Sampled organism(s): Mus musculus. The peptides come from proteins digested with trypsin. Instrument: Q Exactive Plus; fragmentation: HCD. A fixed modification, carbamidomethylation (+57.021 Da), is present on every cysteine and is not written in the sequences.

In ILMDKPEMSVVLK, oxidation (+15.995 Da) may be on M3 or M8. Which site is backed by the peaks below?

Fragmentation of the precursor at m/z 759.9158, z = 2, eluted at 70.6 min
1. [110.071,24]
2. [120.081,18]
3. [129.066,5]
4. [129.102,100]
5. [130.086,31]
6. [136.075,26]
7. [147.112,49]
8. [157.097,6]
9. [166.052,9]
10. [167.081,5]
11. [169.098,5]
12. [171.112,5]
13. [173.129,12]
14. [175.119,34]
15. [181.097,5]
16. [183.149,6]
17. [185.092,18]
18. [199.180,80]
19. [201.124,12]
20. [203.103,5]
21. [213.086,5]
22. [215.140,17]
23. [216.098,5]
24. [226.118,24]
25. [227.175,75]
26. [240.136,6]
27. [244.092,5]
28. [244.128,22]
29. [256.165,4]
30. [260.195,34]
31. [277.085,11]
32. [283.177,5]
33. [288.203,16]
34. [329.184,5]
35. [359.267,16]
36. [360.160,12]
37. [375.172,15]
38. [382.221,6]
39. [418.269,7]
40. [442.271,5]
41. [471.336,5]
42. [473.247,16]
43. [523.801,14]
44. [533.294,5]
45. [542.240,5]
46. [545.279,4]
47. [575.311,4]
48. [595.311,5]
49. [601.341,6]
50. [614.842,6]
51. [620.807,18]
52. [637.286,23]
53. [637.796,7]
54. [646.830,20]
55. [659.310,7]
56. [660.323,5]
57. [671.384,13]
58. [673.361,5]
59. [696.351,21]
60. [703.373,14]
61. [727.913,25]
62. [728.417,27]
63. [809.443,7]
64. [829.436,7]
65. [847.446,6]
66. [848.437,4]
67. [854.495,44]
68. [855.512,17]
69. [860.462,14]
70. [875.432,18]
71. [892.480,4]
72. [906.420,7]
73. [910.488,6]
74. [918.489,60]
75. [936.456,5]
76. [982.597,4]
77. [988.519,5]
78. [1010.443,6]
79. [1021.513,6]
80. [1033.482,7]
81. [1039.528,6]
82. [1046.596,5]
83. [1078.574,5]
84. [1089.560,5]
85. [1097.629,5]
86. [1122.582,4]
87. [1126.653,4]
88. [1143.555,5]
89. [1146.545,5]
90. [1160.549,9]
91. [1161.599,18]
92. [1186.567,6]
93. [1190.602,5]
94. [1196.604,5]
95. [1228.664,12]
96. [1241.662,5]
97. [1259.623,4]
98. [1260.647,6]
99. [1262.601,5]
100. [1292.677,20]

Supporting ion data: b4 at 473.247, y8 at 918.489 and y10 at 1161.599. Fit: M8, not M3. The peptide is ILMDKPEM[Oxidation]SVVLK, with the modification on M8.

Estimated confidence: firm
Annotated peaks: 129.102 is y1-H2O; 130.086 is y1-NH3; 147.112 is y1; 199.180 is a2; 227.175 is b2; 260.195 is y2; 359.267 is y3; 360.160 is internal LMD; 473.247 is b4; 523.801 is y9²⁺; 601.341 is b5; 646.830 is y11²⁺; 703.373 is y12²⁺; 727.913 is precursor-CH4SO²⁺; 728.417 is precursor-CH4SO²⁺ M+1; 854.495 is y8-CH4SO; 918.489 is y8; 982.597 is y9-CH4SO; 1046.596 is y9; 1143.555 is b10-NH3; 1160.549 is b10; 1161.599 is y10; 1228.664 is y11-CH4SO; 1259.623 is b11; 1292.677 is y11
Another precursor seems to contribute: TTEM[Oxidation]ETIYDLGTK, charge 2, m/z 759.36; its peaks: 203.103 is b2; 533.294 is y5; 696.351 is y6; 809.443 is y7; 910.488 is y8; 1039.528 is y9; 1186.567 is y10